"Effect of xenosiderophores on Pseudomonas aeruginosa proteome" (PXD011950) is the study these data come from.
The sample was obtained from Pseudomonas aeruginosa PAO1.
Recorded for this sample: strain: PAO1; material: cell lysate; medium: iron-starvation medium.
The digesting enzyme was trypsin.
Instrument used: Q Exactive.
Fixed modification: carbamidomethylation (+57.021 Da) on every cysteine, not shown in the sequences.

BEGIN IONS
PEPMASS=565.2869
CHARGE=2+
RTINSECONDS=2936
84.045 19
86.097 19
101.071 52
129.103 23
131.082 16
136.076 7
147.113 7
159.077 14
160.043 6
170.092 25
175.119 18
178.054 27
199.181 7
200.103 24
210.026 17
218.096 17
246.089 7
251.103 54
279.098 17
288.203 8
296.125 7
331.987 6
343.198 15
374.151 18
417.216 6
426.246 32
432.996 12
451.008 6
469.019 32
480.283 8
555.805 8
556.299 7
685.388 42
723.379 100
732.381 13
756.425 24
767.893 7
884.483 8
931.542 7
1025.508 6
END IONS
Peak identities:
ion	m/z
immonium E-H2O	84.045
immonium Q	101.071
y1-H2O	129.103
y1	147.113
a2	218.096
b2	246.089
y7²⁺	343.198
b3	374.151
y7	685.388
y8	756.425
y9	884.483
Top hit: NMQAPEAVAAK (confidence 90%)
Modifications: none
Chemical formula: C47H80N14O16S
Calculated monoisotopic mass: 1128.5597 Da
Share of listed intensity explained: 31%
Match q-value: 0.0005
From protein: Small ribosomal subunit protein uS5 (rpsE, Q9HWF2)
Residues: 147-157
Precursor neutral mass: 1128.559 Da
Residues whose order the peaks leave open: N1-M2, P5-A10